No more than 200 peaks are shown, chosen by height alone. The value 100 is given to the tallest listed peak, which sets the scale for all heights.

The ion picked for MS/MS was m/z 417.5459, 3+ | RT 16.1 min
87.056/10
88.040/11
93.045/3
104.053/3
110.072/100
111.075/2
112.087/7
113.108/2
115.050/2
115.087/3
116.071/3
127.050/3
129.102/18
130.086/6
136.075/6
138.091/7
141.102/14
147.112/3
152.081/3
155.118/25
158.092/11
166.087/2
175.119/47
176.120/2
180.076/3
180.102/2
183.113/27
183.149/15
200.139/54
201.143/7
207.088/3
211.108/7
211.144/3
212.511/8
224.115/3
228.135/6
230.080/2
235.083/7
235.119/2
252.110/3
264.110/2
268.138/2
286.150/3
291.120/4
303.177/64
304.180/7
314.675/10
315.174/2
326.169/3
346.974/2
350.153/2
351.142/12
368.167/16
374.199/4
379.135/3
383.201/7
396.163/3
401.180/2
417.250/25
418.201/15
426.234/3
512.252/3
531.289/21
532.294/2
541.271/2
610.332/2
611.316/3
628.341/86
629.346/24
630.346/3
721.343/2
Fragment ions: {"110.07": "imm(H)", "628.34": "y6", "303.18": "y3", "200.14": "a2", "175.12": "y1", "629.35": "y6 isotope", "531.29": "y5", "183.15": "internal-PL-CO", "158.09": "y1-NH3", "88.04": "imm(D)", "314.68": "y6^2", "87.06": "a1", "304.18": "y3 isotope", "112.09": "imm(R-NH3)", "383.20": "y7^2", "211.11": "b2-NH3", "201.14": "a2 isotope", "228.14": "b2", "374.20": "y7-H2O^2", "512.25": "y10^2", "252.11": "internal-NH", "224.12": "internal-NH-CO", "611.32": "y6-NH3", "326.17": "internal-PLD", "630.35": "y6 2nd isotope", "396.16": "internal-SGNH", "286.15": "y3-NH3", "211.14": "internal-PL", "401.18": "y4-NH3", "176.12": "y1 isotope", "315.17": "y6^2 isotope", "532.29": "y5 isotope", "111.08": "imm(H) isotope", "610.33": "y6-H2O", "235.12": "internal-HP"}
Ranking:
  NLSGNHPLDGAR (very strong)
Calculated mass: 1249.6163 Da
Error: -0.4 ppm
Explained intensity: 69%
Backbone bonds with an ion: 6 of 11
Source protein: Do/DeqQ family serine protease (SAMN04488557_1597, A0A1I7NCP5)
Residues: 382-393
Neutral mass: 1249.616 Da

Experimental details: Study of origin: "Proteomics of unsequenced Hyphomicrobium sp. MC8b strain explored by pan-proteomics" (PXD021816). Source organism: Hyphomicrobium sp. MC8b. Sample details: strain: MC8b; material: cells; medium: mineral minimal medium; time: exponential phase; genome: PRJEB40967. The peptides come from proteins digested with trypsin. Instrument for these spectra: Q Exactive HF.